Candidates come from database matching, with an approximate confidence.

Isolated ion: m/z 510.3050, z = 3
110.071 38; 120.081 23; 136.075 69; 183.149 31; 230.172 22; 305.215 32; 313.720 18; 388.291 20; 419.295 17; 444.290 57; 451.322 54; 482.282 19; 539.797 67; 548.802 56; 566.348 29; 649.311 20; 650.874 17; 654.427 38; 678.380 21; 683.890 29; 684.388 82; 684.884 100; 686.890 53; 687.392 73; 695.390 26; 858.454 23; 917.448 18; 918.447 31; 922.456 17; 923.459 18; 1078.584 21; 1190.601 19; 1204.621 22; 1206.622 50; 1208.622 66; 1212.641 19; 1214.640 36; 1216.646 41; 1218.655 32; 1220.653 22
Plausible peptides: {"[+304.2071]-RPIYEDK[+304.2071]": 0.99}
Mods: a TMTpro tag on the N-terminus and a TMTpro tag on K7
Formula: C57[13C]14H115N13[15N]4O19
Monoisotopic mass: 1527.8906 Da
Precursor error: +1.7 ppm
Matched intensity: 26%
Bond coverage: 4 of 6
From protein: Eukaryotic translation initiation factor 5B (EIF5B, O60841)
Position in protein: 443-449
Species: Homo sapiens
Order not shown by the fragments: R1-I3
Assignments: [(136.075, "imm(Y)"), (305.215, "tag ion"), (451.322, "y1"), (482.282, "b5²⁺"), (539.797, "b6²⁺"), (566.348, "y2"), (654.427, "b3-NH3"), (695.390, "y3"), (858.454, "y4"), (1078.584, "b6")]

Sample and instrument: Sample origin: Homo sapiens. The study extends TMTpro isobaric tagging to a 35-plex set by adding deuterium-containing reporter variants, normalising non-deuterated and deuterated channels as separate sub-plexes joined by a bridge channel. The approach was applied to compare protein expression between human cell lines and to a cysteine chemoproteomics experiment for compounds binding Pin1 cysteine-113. Recorded for this sample: material: cells. Proteins were subjected to digestion with trypsin. MS/MS fragmentation: HCD.